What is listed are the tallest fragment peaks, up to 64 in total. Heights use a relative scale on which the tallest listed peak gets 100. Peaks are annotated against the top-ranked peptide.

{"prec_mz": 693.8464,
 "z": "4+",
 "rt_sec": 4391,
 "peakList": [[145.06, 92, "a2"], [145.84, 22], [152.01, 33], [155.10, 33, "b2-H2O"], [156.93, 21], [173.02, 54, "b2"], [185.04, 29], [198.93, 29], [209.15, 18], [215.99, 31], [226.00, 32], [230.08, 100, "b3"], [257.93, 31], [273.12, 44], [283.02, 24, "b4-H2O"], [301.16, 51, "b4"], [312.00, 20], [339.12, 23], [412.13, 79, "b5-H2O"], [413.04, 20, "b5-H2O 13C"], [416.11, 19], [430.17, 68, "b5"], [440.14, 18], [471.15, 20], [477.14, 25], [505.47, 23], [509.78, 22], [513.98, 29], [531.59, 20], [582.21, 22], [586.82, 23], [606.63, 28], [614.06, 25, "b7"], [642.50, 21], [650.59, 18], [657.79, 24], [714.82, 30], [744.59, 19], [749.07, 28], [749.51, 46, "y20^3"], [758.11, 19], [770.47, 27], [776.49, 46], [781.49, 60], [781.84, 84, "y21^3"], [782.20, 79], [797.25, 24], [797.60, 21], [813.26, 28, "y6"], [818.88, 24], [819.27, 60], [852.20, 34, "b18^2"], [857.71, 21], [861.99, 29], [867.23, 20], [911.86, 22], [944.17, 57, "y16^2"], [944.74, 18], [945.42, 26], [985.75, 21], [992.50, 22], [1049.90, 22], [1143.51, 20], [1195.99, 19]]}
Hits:
#1 TAGAEPSGNTPAQHAAEIKKEFDKM[Oxidation]K, probability 0.90
Modified residues: oxidation on M25
Mass error: +0.6 ppm
Share of listed intensity explained: 38%
Bonds covered: 9 of 25
Organism: Cupriavidus necator
Measured neutral mass: 2771.356 Da
Order not shown by the fragments: T1-A2, G8-T10, P11-I18, E21-K26

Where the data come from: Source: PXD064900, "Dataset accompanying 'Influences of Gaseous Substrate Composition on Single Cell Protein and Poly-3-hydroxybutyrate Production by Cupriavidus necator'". Organism(s): Cupriavidus necator H16. Experimental condition: strain: H16 (ATCC 17699); material: cell pellet; medium: defined minimal medium DSM 55 modified. Cleaved with trypsin. Instrument | Orbitrap Fusion Lumos. Fragment masses are of low resolution, good to about 0.5 m/z.